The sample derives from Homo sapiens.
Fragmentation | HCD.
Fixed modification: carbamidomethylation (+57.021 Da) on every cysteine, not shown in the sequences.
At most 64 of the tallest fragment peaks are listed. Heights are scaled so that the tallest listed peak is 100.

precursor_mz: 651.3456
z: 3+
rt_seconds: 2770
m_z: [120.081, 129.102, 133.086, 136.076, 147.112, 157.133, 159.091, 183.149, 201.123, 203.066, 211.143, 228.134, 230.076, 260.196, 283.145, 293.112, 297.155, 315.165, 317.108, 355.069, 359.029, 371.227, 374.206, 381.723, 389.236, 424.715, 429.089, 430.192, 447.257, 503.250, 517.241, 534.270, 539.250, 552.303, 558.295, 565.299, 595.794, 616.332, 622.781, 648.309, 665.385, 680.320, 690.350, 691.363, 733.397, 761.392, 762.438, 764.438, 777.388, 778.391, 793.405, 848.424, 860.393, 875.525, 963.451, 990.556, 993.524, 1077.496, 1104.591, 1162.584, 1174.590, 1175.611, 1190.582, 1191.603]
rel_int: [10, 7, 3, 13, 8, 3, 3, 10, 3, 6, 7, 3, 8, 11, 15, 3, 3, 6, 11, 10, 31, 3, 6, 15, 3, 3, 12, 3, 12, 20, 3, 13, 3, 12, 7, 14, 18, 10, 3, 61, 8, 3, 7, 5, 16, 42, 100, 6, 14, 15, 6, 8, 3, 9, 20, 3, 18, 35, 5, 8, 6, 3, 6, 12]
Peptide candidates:
1) RYVDGGISDNLPLYELK - 0.99
Theoretical neutral mass: 1951.0051 Da
Species: Homo sapiens
Measured neutral mass: 1951.015 Da
Order taken from the database: R1-D4
Assignments: [(762.438, "y6"), (648.309, "b6"), (761.392, "b7"), (1077.496, "b10"), (503.250, "PLYE internal"), (963.451, "b9"), (595.794, "b11 2+"), (733.397, "a7"), (381.723, "y6 2+"), (136.076, "imm Y"), (534.270, "b4"), (552.303, "y4"), (260.196, "y2"), (317.108, "SDN internal"), (616.332, "PLYEL internal"), (183.149, "LP-CO internal"), (875.525, "y7"), (147.112, "y1"), (230.076, "DN internal"), (1162.584, "a11"), (665.385, "y5"), (848.424, "b8"), (129.102, "y1-H2O"), (211.143, "LP internal"), (374.206, "PLY internal"), (1174.590, "y10-NH3"), (203.066, "SD internal"), (1190.582, "b11"), (315.165, "GGIS internal"), (1104.591, "y9"), (517.241, "b4-NH3"), (371.227, "y3-H2O"), (293.112, "YE internal"), (424.715, "b8 2+"), (228.134, "NL internal"), (539.250, "b10 2+"), (201.123, "IS internal"), (430.192, "ISDN internal"), (389.236, "y3")]